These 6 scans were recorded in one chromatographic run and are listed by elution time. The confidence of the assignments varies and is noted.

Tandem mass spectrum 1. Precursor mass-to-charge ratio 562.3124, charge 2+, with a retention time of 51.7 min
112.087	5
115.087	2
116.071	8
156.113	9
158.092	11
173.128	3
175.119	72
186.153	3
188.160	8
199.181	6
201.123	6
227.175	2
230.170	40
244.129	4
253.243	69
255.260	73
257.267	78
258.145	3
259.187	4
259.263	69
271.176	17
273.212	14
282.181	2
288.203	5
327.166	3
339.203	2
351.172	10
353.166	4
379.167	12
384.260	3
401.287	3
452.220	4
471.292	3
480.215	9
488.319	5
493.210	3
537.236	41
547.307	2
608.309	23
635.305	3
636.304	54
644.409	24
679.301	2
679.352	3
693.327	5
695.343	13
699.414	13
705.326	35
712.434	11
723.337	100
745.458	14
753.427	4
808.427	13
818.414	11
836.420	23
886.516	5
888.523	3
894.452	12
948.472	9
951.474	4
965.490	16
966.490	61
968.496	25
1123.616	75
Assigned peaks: [(175.119, "y_1 +R"), (288.203, "y_2 +L"), (401.287, "y_3 +L"), (488.319, "y_4 +S"), (379.167, "b_1 +[+229.1629]-C[+45.9877]"), (480.215, "b_2 +T"), (158.092, "y_1-NH3"), (271.176, "y_2-NH3"), (384.260, "y_3-NH3"), (471.292, "y_4-NH3"), (818.414, "b_5-H2O"), (351.172, "a_1"), (452.220, "a_2"), (112.087, "Imm-R-NH3"), (230.170, "whole tag")]
ID: [+229.1629]-C[+45.9877]TRSLLR
Reliability: 90%
Could also be: n/a

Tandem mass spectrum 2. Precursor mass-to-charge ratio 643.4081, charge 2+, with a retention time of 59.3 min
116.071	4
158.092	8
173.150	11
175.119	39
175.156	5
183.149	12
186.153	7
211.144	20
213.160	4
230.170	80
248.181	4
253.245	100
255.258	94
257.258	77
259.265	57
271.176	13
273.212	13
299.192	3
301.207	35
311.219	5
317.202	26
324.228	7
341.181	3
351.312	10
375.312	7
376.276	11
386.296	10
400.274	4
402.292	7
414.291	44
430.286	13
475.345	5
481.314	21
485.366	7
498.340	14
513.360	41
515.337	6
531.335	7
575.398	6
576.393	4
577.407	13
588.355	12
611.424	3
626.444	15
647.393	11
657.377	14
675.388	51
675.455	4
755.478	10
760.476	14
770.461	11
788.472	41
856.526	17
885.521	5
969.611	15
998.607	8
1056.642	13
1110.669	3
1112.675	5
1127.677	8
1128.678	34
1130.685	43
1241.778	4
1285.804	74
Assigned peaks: [(175.119, "y_1 +R"), (498.340, "y_4 +PLI"), (611.424, "y_5 +L"), (755.478, "y_7 +GS"), (856.526, "y_8 +T"), (969.611, "y_9 +I"), (317.202, "b_1 +(tmt)-S"), (430.286, "b_2 +I"), (531.335, "b_3 +T"), (588.355, "b_4 +G"), (675.388, "b_5 +S"), (788.472, "b_6 +L"), (885.521, "b_7 +P"), (998.607, "b_8 +L"), (158.092, "y_1-NH3"), (271.176, "y_2-NH3"), (481.314, "y_4-NH3"), (657.377, "b_5-H2O"), (770.461, "b_6-H2O"), (402.292, "a_2"), (647.393, "a_5"), (760.476, "a_6"), (1285.804, "p"), (324.228, "internal LPL"), (230.170, "whole tag")]
ID: (tmt)-SITGSLPLIR
Reliability: 99%
Could also be: n/a

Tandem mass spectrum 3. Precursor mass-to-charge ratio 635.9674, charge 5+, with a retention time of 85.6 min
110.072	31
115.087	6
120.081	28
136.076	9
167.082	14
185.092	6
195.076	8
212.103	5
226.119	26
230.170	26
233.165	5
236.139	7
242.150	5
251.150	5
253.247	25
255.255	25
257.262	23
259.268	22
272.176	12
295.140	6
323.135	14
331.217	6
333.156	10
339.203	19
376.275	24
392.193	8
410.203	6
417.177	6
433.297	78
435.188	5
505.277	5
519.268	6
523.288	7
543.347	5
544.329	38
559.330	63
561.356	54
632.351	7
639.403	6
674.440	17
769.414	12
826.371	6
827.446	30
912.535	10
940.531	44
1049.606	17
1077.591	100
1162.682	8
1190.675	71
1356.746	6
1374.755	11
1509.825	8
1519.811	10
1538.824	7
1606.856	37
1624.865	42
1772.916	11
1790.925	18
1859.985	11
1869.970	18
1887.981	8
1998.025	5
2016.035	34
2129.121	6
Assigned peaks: [(376.275, "y_1 +K(tmt)"), (433.297, "y_2 +G"), (561.356, "y_3 +Q"), (674.440, "y_4 +I"), (331.217, "b_1 +(tmt)-T"), (559.330, "b_3 +ID"), (827.446, "b_6 +PNG"), (940.531, "b_7 +L"), (1077.591, "b_8 +H"), (1190.675, "b_9 +L"), (1374.755, "b_11 +PS"), (769.414, "b_12 2+ +Y"), (1624.865, "b_13 +S"), (1790.925, "b_15 +PS(-h2o)"), (1887.981, "b_16 +P"), (2016.035, "b_17 +Q"), (2129.121, "b_18 +L"), (543.347, "y_3-H2O"), (544.329, "y_3-NH3"), (1356.746, "b_11-H2O"), (1519.811, "b_12-H2O"), (1606.856, "b_13-H2O"), (1772.916, "b_15-H2O"), (1869.970, "b_16-H2O"), (1998.025, "b_17-H2O"), (912.535, "a_7"), (1162.682, "a_9"), (1859.985, "a_16"), (167.082, "internal PS(-h2o)"), (185.092, "internal PS"), (212.103, "internal PN"), (226.119, "internal PQ"), (242.150, "internal QL"), (251.150, "internal LH"), (295.140, "internal S(-h2o)PQ"), (339.203, "internal PQL"), (392.193, "internal PS(-h2o)PQ"), (417.177, "internal YSPS(-h2o)"), (435.188, "internal PSYS"), (505.277, "internal PS(-h2o)PQL"), (519.268, "internal PNGLH"), (632.351, "internal PNGLHL"), (110.072, "Imm-H"), (120.081, "Imm-F"), (136.076, "Imm-Y"), (230.170, "whole tag")]
ID: (tmt)-TIDPNGLHLPSYSPS(-h2o)PQLIFIIQGK(tmt)
Reliability: 60%
Could also be: (tmt)-TIDPNGLHLPSYS(-h2o)PSPQLIFIIQGK(tmt) (30%); other (10%)
Too few site-determining ions to place the modification firmly.

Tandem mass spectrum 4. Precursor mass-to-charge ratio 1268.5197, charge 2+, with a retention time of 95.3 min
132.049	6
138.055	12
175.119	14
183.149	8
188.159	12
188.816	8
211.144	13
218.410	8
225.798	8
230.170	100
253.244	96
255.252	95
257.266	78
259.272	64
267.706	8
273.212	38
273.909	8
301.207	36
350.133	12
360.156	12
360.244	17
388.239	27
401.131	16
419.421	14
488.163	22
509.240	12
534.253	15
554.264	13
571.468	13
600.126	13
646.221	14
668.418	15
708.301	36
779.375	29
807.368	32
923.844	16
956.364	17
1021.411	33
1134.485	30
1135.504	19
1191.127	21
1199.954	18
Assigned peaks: [(175.119, "y_1 +R"), (534.253, "y_4 +PLC[+45.9877]"), (1021.411, "y_9"), (1134.485, "y_10 +I"), (301.207, "b_1 +[+229.1629]-A"), (388.239, "b_2 +S"), (708.301, "b_5 +C[+45.9877]NG"), (807.368, "b_6 +V"), (956.364, "b_7 +C[+45.9877]"), (273.212, "a_1"), (360.244, "a_2"), (509.240, "a_3"), (779.375, "a_6"), (360.156, "internal PFD"), (401.131, "internal PPC[+45.9877]G"), (488.163, "internal PPC[+45.9877]GS"), (230.170, "whole tag")]
ID: [+229.1629]-ASC[+45.9877]NGVC[+45.9877]SPFDIPPC[+45.9877]GSPLC[+45.9877]R
Reliability: 90%
Could also be: n/a

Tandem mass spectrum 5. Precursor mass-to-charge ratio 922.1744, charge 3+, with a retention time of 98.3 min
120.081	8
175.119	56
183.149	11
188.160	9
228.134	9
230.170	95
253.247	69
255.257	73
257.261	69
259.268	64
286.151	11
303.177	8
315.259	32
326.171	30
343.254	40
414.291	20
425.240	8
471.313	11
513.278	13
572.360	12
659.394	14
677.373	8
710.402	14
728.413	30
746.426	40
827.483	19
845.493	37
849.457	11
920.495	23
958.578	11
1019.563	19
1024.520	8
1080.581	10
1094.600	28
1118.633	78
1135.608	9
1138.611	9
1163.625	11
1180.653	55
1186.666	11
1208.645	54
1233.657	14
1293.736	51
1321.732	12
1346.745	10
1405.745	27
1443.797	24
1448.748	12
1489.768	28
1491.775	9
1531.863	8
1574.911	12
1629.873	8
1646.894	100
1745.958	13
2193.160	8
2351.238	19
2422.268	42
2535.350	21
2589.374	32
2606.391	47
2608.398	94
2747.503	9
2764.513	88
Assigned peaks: nothing assigned
ID: no reliable match

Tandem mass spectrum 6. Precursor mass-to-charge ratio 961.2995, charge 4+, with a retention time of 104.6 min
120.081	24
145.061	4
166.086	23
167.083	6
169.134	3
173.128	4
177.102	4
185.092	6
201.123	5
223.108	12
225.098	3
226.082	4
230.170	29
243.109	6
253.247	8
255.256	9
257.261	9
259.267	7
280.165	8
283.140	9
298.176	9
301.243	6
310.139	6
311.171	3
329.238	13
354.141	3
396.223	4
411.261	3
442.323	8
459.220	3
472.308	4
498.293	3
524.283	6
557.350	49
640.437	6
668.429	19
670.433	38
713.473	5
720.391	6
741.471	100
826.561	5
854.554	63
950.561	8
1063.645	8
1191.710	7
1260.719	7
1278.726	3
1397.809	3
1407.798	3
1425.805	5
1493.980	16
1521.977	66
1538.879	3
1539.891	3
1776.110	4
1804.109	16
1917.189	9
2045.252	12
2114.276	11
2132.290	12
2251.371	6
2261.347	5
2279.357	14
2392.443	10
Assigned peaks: [(329.238, "b_1 +(tmt)-V"), (442.323, "b_2 +L"), (557.350, "b_3 +D"), (670.433, "b_4 +L"), (741.471, "b_5 +A"), (854.554, "b_6 +I"), (145.061, "y_2-H2O"), (301.243, "a_1"), (713.473, "a_5"), (826.561, "a_6"), (283.140, "internal PGQ"), (311.171, "internal PVN"), (396.223, "internal PGQL"), (524.283, "internal PGQLQ"), (120.081, "Imm-F"), (230.170, "whole tag")]
ID: (tmt)-VLDLAIPVNRPGQLQSFLLSGNK(tmt)NQQNYLSG
Reliability: 60%
Could also be: other (40%)

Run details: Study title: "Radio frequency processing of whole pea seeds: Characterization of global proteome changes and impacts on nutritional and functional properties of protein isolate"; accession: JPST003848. Source species: Lathyrus oleraceus subsp. oleraceus. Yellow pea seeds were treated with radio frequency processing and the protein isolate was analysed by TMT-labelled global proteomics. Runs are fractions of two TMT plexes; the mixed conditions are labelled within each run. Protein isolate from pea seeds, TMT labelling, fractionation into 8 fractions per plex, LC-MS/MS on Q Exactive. Recorded for this sample: material: seed protein isolate. Proteins were subjected to digestion with trypsin. Data were collected on Q Exactive.